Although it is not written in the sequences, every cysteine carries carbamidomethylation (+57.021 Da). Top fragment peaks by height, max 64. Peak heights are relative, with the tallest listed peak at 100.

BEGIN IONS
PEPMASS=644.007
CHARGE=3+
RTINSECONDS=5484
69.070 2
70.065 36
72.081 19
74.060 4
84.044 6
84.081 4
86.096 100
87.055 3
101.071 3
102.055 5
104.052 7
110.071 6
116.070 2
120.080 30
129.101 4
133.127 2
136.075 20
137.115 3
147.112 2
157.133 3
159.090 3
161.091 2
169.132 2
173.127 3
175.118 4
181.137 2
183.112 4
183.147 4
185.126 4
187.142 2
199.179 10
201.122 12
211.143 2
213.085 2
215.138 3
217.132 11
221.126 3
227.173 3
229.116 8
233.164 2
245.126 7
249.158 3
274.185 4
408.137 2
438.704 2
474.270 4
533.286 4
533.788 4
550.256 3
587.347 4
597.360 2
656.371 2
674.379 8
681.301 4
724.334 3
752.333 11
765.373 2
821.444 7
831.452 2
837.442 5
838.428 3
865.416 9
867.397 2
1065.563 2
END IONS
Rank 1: RYTEMALPFFSLAEVR (very likely, 90%)
Mods: none; Molecular formula: C89H136N22O24S; Intensity explained: 79%; Source protein: Myogenesis-regulating glycosidase (MYORG, Q6NSJ0); Protein positions: 489-504; Residues the ladder does not order: R1-E4, P8-F9, L12-E14
Fragment ions: 70.065 imm P | 72.081 imm V | 74.060 imm T | 84.044 imm E-H2O | 86.096 imm L/I | 102.055 imm E | 104.052 imm M | 120.080 imm F | 136.075 imm Y | 157.133 internal AL-CO | 173.127 internal SL-CO | 175.118 y1 | 183.112 internal SL-H2O | 183.147 internal LP-CO | 185.126 internal AL | 201.122 internal SL | 211.143 internal LP | 217.132 internal PF-CO | 229.116 internal EV | 245.126 internal PF | 274.185 y2 | 533.286 y9++ | 533.788 y9++ iso1 | 550.256 b4 | 587.347 y5 | 656.371 y6-H2O | 674.379 y6 | 681.301 b5 | 724.334 a6 | 752.333 b6 | 821.444 y7 | 865.416 b7 | 1065.563 y9

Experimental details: Sample from Homo sapiens. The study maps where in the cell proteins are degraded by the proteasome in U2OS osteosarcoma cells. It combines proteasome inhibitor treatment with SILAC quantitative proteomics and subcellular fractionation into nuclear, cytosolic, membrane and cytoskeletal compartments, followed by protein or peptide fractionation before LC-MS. Recorded for this sample: strain: U2OS; material: cells; method: SILAC labelling, Q Exactive. Proteins were digested with trypsin. Spectra were acquired by HCD fragmentation.